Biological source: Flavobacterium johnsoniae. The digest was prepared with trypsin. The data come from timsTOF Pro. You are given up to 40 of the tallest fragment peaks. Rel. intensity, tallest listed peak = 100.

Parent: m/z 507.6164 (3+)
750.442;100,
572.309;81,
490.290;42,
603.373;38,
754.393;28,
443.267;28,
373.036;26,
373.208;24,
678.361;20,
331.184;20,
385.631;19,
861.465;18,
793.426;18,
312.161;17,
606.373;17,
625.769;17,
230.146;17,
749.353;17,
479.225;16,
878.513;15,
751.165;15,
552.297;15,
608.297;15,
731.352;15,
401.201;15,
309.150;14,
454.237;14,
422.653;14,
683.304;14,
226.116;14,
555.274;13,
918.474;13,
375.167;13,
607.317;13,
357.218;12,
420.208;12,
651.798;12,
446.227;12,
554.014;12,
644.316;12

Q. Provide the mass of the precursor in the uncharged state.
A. The calculation (m/z − 1.00728) × 3 returns 1519.827 Da.

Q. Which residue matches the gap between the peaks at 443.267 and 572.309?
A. Peak-to-peak difference 129.042; matches glutamate (E), residue mass 129.043.

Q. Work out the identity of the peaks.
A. 750.442 y6 | 572.309 b5 | 490.290 y4 | 603.373 y5 | 443.267 b4 | 861.465 y7-NH3 | 230.146 y2-H2O | 878.513 y7 | 226.116 b2-NH3 | 555.274 b5-NH3 | 918.474 b8

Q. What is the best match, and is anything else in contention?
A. KNSLEAQFLELTK
Estimated confidence: confident

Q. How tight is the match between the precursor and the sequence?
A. We calculate m/z 507.6155, so the error is +1.8 ppm.

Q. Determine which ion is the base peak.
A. m/z 750.442 corresponds to y6, i.e. the last 6 residues (FLELTK), charge 1+.

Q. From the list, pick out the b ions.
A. b4, b5 and b8.

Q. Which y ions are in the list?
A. y4, y5, y6 and y7.